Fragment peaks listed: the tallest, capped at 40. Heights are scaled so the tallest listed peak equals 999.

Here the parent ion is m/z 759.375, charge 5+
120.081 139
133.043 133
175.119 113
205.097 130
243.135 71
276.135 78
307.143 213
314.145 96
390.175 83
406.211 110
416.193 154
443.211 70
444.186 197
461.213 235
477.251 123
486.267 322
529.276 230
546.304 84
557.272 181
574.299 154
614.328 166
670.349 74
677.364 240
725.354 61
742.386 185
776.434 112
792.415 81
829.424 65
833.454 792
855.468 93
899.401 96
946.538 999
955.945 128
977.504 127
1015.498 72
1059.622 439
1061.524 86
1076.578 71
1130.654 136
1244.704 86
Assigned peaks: y1 at 175.119, y4 at 486.267, y5 at 614.328, y6 at 742.386, y7 at 855.468, y8 at 1015.498, b15++ at 899.401, b16++ at 955.945, y6-NH3 at 725.354, immonium F at 120.081, immonium C(cam) at 133.043
Suggested sequence: FESVSHLISYHMDNHLPIISAGSELC[+57.0215]LQQPVDR [very likely]
Mods: carbamidomethylation on C26 | Chemical formula: C166H258N46O52S2 | Calculated mass: 3791.8400 Da | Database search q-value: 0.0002 | Protein match: SHC-transforming protein 1 (Shc1, P98083) | Species: Mus musculus | Measured neutral mass: 3791.839 Da | Residues the ladder does not order: F1-H15, P17-L25, P30-D32

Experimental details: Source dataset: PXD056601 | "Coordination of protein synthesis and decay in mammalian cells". The sample comes from Mus musculus. The sample was digested using trypsin. Run on Orbitrap Exploris 480, fragmented with HCD.